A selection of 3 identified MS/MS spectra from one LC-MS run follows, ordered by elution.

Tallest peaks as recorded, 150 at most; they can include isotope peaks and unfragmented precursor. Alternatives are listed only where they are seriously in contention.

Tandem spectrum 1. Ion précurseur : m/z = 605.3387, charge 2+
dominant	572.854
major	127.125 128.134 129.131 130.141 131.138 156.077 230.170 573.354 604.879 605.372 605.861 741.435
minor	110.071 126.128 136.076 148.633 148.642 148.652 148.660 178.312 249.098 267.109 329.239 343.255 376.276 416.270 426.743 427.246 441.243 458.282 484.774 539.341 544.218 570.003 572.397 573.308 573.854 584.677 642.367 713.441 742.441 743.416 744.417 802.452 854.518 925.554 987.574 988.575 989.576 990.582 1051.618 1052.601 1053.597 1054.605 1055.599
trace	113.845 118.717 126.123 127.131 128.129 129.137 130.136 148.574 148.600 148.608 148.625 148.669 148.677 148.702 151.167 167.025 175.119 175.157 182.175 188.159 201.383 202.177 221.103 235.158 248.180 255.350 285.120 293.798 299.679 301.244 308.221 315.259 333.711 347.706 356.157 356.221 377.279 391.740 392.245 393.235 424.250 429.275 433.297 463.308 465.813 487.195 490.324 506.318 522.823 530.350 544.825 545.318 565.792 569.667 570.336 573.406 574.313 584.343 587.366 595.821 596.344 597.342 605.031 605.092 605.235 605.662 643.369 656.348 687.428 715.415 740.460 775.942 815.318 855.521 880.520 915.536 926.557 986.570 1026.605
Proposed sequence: (+229.16)-VSPEVIAEH - 0.99
Precursor mass error: +2.0 ppm; Matched intensity: 36%; Backbone bonds with an ion: 7 of 8; Measured neutral mass: 1208.663 Da
What each peak is:
- 130.141: reporter ion
- 131.138: reporter ion
- 230.170: cleaved tag
- 129.131: reporter ion
- 127.125: reporter ion
- 741.435: b5
- 128.134: reporter ion
- 156.077: y1
- 126.128: reporter ion
- 110.071: H immonium
- 642.367: b4
- 1054.605: b8
- 925.554: b7
- 854.518: b6
- 329.239: b1
- 267.109: y2-H2O
- 713.441: a5
- 416.270: b2
- 742.441: b5 13C
- 301.244: a1
- 127.131: reporter ion
- 643.369: b4 13C
- 285.120: y2
- 855.521: b6 13C
- 129.137: reporter ion
- 130.136: reporter ion
- 356.157: y3
- 926.557: b7 13C
- 128.129: reporter ion
- 1026.605: a8
- 126.123: reporter ion

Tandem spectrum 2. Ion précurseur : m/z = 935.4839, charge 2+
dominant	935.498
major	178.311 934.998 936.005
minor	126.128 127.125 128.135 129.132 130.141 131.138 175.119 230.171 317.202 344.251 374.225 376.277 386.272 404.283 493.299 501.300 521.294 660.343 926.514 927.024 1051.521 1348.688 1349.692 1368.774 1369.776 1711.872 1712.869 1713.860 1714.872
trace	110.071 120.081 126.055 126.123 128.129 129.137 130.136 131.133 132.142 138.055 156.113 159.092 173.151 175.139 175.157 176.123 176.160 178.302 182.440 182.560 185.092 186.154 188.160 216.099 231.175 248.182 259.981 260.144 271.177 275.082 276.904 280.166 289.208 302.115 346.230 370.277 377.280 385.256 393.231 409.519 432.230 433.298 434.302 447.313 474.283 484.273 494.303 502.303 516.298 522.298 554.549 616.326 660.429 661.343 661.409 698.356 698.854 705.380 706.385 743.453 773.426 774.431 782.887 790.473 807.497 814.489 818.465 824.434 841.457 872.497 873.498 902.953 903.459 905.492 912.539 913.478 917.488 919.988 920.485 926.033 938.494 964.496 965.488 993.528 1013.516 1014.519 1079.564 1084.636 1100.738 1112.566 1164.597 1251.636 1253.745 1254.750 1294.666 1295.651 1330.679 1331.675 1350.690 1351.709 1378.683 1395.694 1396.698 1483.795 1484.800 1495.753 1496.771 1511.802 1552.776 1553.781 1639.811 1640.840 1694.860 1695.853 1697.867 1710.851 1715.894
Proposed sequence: (+229.16)-SGFPSLSSSSQTWLR picked at isotope +1 - 0.90
Matched intensity: 41%; Backbone bonds with an ion: 11 of 14; Measured neutral mass: 1868.953 Da (M+1 peak)
What each peak is:
- 128.135: reporter ion
- 131.138: reporter ion
- 230.171: cleaved tag
- 1348.688: y12
- 521.294: b3
- 127.125: reporter ion
- 126.128: reporter ion
- 129.132: reporter ion
- 130.141: reporter ion
- 1349.692: y12 13C
- 493.299: a3
- 374.225: b2
- 175.119: y1
- 317.202: b1
- 1051.521: y9
- 522.298: b3 13C
- 159.092: W immonium
- 1553.781: y14 13C
- 818.465: b6
- 1350.690: y12 13C2
- 705.380: b5
- 1331.675: y12-NH3
- 289.208: a1
- 1552.776: y14
- 1251.636: y11
- 494.303: a3 13C
- 905.492: b7
- 130.136: reporter ion
- 1164.597: y10
- 1695.853: b14 13C
- 129.137: reporter ion
- 1330.679: y12-H2O
- 346.230: a2
- 1079.564: b9
- 790.473: a6
- 964.496: y8
- 1495.753: y13
- 706.385: b5 13C
- 1294.666: b11
- 131.133: reporter ion
- 126.123: reporter ion
- 1396.698: b12 13C
- 1694.860: b14
- 1395.694: b12
- 1378.683: b12-NH3
- 474.283: y3
- 176.123: y1 13C
- 271.177: y2-NH3
- 120.081: F immonium
- 128.129: reporter ion
- 231.175: cleaved tag 13C
- 132.142: reporter ion 13C

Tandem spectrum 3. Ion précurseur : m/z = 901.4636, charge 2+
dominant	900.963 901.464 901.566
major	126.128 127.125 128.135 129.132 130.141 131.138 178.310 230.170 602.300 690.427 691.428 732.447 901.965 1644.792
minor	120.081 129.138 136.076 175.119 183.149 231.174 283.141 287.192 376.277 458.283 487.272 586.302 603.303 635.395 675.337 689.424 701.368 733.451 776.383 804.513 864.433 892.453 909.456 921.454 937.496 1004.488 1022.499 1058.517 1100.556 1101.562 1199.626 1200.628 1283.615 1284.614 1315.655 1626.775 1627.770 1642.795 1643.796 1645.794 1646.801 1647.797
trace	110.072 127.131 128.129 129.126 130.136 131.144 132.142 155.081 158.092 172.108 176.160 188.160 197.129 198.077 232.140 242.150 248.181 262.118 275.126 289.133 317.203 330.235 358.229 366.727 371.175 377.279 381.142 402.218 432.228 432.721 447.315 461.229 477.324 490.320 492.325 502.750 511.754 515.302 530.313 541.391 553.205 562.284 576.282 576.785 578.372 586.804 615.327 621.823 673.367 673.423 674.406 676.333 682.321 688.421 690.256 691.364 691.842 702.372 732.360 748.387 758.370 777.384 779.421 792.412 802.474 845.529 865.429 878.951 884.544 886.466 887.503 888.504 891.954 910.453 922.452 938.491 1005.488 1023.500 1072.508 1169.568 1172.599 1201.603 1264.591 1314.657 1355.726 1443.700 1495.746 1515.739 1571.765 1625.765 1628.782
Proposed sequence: (+229.16)-GAEDVYGTFNVLMR picked at isotope +1 - 0.99
Matched intensity: 54%; Backbone bonds with an ion: 11 of 13; Measured neutral mass: 1800.913 Da (M+1 peak)
What each peak is:
- 901.464: precursor++ 13C
- 900.963: precursor++
- 131.138: reporter ion
- 129.132: reporter ion
- 130.141: reporter ion
- 230.170: cleaved tag
- 127.125: reporter ion
- 602.300: b4
- 901.965: precursor++ 13C2
- 128.135: reporter ion
- 126.128: reporter ion
- 175.119: y1
- 1199.626: y10
- 701.368: b5
- 1200.628: y10 13C
- 136.076: Y immonium
- 864.433: b6
- 1100.556: y9
- 120.081: F immonium
- 1022.499: b8
- 937.496: y8
- 1283.615: b10
- 603.303: b4 13C
- 1101.562: y9 13C
- 287.192: b1
- 921.454: b7
- 892.453: precursor-NH3++
- 487.272: b3
- 1284.614: b10 13C
- 231.174: cleaved tag 13C
- 1315.655: y11 13C
- 1004.488: b8-H2O
- 129.138: reporter ion
- 1314.657: y11
- 358.229: b2
- 1023.500: b8 13C
- 289.133: y2-NH3
- 127.131: reporter ion
- 865.429: b6 13C
- 131.144: reporter ion
- 128.129: reporter ion
- 130.136: reporter ion
- 779.421: y6
- 702.372: b5 13C
- 922.452: b7 13C
- 330.235: a2
- 1443.700: y12
- 938.491: y8 13C
- 1005.488: b8-H2O 13C
- 1169.568: b9
- 402.218: y3-NH3
- 432.228: y7-NH3++
- 615.327: y5-NH3
- 132.142: reporter ion 13C
- 129.126: reporter ion
- 891.954: precursor-H2O++
- 158.092: y1-NH3

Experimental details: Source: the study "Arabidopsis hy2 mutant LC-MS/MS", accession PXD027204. Sample source (organism): Arabidopsis thaliana. Experimental condition: strain: Col-4; material: seedlings; genotype: wild type; medium: half-strength Murashige and Skoog, 1% sucrose, agar; fraction: 5. Proteins were cut into peptides with trypsin. The measurements used Orbitrap Fusion Lumos as the mass spectrometer and HCD for fragmentation.